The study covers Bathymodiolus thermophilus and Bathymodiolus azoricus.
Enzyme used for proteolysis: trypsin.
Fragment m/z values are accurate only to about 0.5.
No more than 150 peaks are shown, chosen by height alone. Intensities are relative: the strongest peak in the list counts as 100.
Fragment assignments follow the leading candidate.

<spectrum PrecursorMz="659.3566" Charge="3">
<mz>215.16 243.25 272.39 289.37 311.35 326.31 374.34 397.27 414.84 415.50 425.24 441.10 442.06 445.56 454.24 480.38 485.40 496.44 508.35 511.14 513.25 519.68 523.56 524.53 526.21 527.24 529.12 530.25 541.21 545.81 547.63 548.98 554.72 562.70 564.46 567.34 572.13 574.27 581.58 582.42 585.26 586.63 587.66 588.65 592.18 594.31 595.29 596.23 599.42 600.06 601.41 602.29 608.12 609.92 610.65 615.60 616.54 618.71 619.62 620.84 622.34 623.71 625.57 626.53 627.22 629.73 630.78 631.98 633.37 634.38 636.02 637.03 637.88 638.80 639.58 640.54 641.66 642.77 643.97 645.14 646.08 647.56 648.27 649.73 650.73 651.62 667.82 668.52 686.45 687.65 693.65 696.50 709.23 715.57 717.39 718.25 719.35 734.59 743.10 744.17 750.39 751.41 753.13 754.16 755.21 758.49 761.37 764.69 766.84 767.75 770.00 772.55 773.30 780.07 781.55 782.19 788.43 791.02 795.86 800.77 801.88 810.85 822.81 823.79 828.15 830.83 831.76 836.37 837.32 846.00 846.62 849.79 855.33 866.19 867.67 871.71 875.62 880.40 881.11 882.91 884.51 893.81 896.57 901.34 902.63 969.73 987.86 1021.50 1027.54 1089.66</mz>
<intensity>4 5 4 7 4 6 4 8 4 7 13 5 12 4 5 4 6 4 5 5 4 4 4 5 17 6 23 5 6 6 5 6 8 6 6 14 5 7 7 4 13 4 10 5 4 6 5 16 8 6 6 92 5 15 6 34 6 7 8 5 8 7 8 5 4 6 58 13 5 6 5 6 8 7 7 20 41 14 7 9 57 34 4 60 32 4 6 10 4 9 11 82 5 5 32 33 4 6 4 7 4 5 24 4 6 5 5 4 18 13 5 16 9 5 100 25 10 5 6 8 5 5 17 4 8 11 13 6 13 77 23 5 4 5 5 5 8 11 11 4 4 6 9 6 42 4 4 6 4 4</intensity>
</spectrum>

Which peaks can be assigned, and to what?
374.34 (y3+), 442.06 (y8++), 529.12 (y10++), 646.08 (y12++), 696.50 (y13++), 753.13 (y14++), 781.55 (y15++), 846.00 (y16++), 902.63 (y17++), 585.26 (b6+), 686.45 (b7+), 766.84 (b15++), 772.55 (y15-H2O++), 567.34 (b6-H2O+), 596.23 (b12++ or y17-H2O+++), 602.29 (y11++ or y17+++)

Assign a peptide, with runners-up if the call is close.
ATIEGLTSM[+15.9949]SSPQLVAAKR (99%)

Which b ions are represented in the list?
b6, b7 and b15.

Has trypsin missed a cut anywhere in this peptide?
Cleavage did not occur after K18; the total is 1.

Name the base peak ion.
m/z 781.55 is assigned as y15++, that is, the last 15 residues (GLTSMSSPQLVAAKR), charge 2+.